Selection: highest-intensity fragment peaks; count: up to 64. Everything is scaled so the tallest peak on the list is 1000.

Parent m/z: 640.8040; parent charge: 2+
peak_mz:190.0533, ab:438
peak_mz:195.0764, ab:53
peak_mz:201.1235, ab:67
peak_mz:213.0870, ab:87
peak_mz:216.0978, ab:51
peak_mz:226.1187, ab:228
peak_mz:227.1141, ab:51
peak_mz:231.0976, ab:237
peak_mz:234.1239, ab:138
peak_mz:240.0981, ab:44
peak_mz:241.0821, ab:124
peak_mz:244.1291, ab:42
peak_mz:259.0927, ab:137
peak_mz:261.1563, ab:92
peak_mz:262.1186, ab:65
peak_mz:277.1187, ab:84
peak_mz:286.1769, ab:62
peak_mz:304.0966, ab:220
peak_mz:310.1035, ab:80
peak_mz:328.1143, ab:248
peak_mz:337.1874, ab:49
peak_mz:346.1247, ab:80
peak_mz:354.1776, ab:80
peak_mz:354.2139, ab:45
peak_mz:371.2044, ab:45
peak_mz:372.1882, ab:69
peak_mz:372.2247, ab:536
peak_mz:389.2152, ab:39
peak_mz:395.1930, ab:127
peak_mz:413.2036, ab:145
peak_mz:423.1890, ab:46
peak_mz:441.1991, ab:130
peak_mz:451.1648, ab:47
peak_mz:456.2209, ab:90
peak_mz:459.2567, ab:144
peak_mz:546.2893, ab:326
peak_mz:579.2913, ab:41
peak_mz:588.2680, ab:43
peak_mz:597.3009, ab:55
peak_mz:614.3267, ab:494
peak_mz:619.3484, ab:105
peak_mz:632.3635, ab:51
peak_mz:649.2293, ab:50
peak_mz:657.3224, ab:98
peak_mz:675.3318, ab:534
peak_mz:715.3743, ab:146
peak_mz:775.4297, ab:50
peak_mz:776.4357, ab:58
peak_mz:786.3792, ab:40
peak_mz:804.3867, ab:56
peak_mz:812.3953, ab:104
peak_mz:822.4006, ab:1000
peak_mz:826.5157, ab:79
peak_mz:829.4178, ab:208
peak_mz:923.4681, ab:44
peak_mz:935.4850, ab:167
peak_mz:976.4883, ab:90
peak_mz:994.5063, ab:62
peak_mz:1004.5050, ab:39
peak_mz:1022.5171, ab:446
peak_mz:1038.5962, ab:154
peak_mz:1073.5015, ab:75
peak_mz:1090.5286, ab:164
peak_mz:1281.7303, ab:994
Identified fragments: 372.2247 y3+ | 459.2567 y4+ | 546.2893 y5+ | 675.3318 y6+ | 822.4006 y7+ | 935.4850 y8+ | 1022.5171 y9+ | 259.0927 b2+ | 346.1247 b3+ | 354.2139 y3-H2O+ | 657.3224 y6-H2O+ | 804.3867 y7-H2O+ | 1004.5050 y9-H2O+ | 241.0821 b2-H2O+ | 328.1143 b3-H2O+ | 441.1991 b4-H2O+ | 588.2680 b5-H2O+ | 231.0976 a2+ | 201.1235 int(SL) | 226.1187 int(PQ) | 277.1187 int(FE)
Best hit: EESLFESSPQK
Probability: 99%
Modified residues: none
Mass error: +0.2 ppm
Bonds covered: 7 of 10
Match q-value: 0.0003
From protein: Acetyl-CoA carboxylase (ACC1, Q00955)
Location: 3-13
Neutral mass: 1279.593 Da
Cleavage: one end was not made by the enzyme

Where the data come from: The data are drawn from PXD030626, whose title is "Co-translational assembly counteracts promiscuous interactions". Sample from Saccharomyces cerevisiae. The sample: material: affinity pull-down eluate. The digestion used trypsin. What were the spectra measured on? Orbitrap Fusion Lumos. The software merged each recognised isotope cluster into one peak at charge 1.